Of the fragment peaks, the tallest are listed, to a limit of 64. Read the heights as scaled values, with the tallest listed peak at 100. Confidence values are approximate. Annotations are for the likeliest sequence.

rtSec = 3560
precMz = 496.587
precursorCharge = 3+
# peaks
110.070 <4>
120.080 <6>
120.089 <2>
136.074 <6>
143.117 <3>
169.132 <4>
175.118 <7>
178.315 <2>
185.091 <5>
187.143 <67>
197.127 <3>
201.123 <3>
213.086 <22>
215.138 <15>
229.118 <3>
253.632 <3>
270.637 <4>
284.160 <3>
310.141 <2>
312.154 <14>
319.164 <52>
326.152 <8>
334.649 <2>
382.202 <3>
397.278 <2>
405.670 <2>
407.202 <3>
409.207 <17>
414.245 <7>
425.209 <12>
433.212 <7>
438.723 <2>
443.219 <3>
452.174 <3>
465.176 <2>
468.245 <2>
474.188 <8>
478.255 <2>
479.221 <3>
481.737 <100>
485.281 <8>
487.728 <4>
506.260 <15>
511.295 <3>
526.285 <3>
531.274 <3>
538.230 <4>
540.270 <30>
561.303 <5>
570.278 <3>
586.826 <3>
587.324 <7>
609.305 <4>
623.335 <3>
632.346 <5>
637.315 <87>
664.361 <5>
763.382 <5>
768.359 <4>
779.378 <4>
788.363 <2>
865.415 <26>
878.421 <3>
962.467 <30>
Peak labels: 175.118 [y1 +R] | 443.219 [y3 +MH] | 540.270 [y4 +P] | 270.637 [y4²⁺] | 637.315 [y5 +P] | 319.164 [y5²⁺] | 768.359 [y6 +M] | 865.415 [y7 +P] | 433.212 [y7²⁺] | 962.467 [y8 +P] | 481.737 [y8²⁺] | 531.274 [y9²⁺ +V] | 215.138 [b2 +TL] | 526.285 [b5 +PDV] | 623.335 [b6 +P] | 425.209 [y3-H2O] | 197.127 [b2-H2O] | 409.207 [b4-H2O] | 187.143 [a2] | 185.091 [int(PD-CO)] | 213.086 [int(PD)] | 312.154 [int(PDV)] | 326.152 [int(PPM)] | 506.260 [int(PDVPP)] | 110.070 [imm. H]
Top candidate: TLPDVPPMPPMHR
Certainty: 0.99
Calculated mass: 1486.7425 Da
Explained intensity: 79%
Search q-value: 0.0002
Precursor neutral mass: 1486.739 Da

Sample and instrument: Species in the dataset: Yarrowia lipolytica and Rhodotorula toruloides. Sample details: strain: IFO0880; material: cells; method: label-free data-dependent acquisition, Orbitrap Fusion Lumos. Enzymatic digestion was performed using trypsin. Peptide fragmentation: HCD.